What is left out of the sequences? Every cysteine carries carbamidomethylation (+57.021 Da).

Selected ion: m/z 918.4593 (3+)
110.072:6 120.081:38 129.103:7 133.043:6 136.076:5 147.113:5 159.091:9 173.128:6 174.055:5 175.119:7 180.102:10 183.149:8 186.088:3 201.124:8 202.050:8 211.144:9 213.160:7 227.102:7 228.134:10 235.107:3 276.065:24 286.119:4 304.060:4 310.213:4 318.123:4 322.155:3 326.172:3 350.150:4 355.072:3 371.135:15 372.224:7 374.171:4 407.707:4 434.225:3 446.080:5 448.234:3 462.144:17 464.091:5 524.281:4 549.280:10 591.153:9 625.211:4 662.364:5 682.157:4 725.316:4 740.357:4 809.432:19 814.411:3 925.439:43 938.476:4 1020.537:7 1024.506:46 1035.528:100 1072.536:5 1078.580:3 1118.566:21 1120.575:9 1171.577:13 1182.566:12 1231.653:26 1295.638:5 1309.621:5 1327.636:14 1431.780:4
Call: SIVHSSEGQVFSSIIM[Oxidation]PEFITLCR (confident, 99%)
Modified residues: oxidation on M16; Elemental formula: C121H193N31O38S2; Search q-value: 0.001; Source protein: HEAT repeat-containing protein 1 (LOC118273315, A0A9R0DAE5); Measured neutral mass: 2752.356 Da; Residues whose order the peaks leave open: S1-I2, V3-S5, S6-E7, G8-Q9, S12-I14, L22-C23
Fragment ions:
* 175.119 = y1
* 448.234 = y3
* 549.280 = y4
* 662.364 = y5
* 809.432 = y6
* 938.476 = y7
* 1035.528 = y8
* 1182.566 = y9
* 1295.638 = y10
* 201.124 = b2
* 524.281 = b5
* 740.357 = b7
* 925.439 = b9
* 1024.506 = b10
* 1171.577 = b11
* 318.123 = y2-NH3
* 1118.566 = y9-CH4SO
* 1231.653 = y10-CH4SO
* 1327.636 = b13-H2O
* 173.128 = a2
* 186.088 = internal-GQ
* 213.160 = internal-IV
* 227.102 = internal-PE
* 228.134 = internal-QV
* 235.107 = internal-FS
* 374.171 = internal-PEF
* 110.072 = Imm-H
* 120.081 = Imm-F
* 133.043 = Imm-C(cam)

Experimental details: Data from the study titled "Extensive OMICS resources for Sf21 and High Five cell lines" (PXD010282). The study's record names Spodoptera frugiperda and Trichoplusia ni. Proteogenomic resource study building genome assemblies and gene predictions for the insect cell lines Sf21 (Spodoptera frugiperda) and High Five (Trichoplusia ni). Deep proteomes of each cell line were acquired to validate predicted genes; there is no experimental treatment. Conditions of this sample: strain: Sf21; material: cells; extract: tryptic peptides, high pH reversed-phase prefractionated; method: MaxQuant Andromeda peak list, HCD FTMS. The digestion used trypsin. Multiply charged fragments may be listed at their singly charged m/z, since the data were charge-deconvoluted.